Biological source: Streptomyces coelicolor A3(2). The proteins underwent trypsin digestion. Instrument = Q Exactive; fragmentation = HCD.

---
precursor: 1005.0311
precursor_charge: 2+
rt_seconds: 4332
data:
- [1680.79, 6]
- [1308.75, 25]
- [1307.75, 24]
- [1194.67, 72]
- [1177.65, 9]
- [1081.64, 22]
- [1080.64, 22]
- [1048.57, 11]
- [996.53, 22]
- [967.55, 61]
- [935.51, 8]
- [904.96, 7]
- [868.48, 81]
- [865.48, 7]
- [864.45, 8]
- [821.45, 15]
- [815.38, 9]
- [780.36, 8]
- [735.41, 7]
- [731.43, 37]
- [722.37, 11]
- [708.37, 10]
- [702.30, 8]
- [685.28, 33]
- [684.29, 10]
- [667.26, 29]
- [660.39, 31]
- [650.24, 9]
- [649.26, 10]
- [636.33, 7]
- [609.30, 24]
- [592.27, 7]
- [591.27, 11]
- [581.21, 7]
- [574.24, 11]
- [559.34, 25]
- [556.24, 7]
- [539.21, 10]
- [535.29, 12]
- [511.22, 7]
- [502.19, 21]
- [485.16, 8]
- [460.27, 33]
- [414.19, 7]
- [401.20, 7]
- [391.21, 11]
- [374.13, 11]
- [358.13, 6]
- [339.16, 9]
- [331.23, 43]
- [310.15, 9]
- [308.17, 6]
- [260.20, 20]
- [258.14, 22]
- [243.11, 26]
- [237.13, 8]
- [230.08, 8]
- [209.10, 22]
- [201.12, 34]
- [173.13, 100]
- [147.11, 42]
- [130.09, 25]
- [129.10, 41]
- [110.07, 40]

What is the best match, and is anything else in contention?
SLGSDNQINIVHATVEALK [99%]

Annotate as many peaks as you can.
m/z 173.13: a2
m/z 868.48: y8
m/z 1194.67: y11
m/z 967.55: y9
m/z 331.23: y3
m/z 147.11: y1
m/z 129.10: y1-H2O
m/z 110.07: H immonium
m/z 731.43: y7
m/z 201.12: b2
m/z 685.28: b7-NH3
m/z 460.27: y4
m/z 660.39: y6
m/z 243.11: int. NQ
m/z 130.09: y1-NH3
m/z 1308.75: y12 iso1
m/z 559.34: y5
m/z 1307.75: y12
m/z 258.14: b3
m/z 996.53: p-NH3 2+
m/z 209.10: int. HA
m/z 1081.64: y10 iso1
m/z 1080.64: y10
m/z 260.20: y2
m/z 574.24: b6
m/z 374.13: int. GSDN
m/z 684.29: b7-H2O
m/z 1177.65: y11-NH3
m/z 815.38: b8
m/z 310.15: int. HAT
m/z 230.08: int. DN
m/z 237.13: int. VH
m/z 702.30: b7
m/z 556.24: b6-H2O
m/z 904.96: y17 2+
m/z 358.13: int. DNQ
m/z 308.17: int. VHA

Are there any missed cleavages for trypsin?
No, none.

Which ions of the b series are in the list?
b2, b3, b6, b7 and b8.

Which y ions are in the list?
y1, y2, y3, y4, y5, y6, y7, y8, y9, y10, y11, y12 and y17.

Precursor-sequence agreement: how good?
The mass error is -5.6 ppm, as the calculated m/z is 1005.0367.